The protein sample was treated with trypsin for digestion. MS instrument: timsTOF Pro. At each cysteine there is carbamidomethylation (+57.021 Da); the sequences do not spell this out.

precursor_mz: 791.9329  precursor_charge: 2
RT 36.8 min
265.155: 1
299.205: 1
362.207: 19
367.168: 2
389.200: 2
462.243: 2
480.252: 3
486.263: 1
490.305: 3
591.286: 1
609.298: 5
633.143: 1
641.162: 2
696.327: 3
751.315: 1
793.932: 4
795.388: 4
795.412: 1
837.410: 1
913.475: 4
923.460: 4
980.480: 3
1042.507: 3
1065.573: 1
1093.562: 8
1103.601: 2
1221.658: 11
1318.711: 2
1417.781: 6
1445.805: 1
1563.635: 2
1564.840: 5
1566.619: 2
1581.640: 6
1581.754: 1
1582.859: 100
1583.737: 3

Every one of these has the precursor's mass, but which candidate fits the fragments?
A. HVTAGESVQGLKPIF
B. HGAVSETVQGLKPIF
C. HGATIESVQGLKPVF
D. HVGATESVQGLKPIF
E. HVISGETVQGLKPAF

Answer: C (HGATIESVQGLKPVF).

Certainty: 99%
Labelled peaks: 1582.859 = precursor | 362.207 = y3 | 1221.658 = b12 | 1093.562 = b11 | 1417.781 = b14 | 609.298 = b6 | 923.460 = b9 | 490.305 = y4 | 696.327 = b7 | 980.480 = b10 | 480.252 = b5 | 1318.711 = b13 | 367.168 = b4 | 389.200 = b8-H2O^2+ | 1103.601 = y10 | 462.243 = b5-H2O | 265.155 = y2 | 1445.805 = y14 | 591.286 = b6-H2O | 299.205 = GLK internal | 1065.573 = a11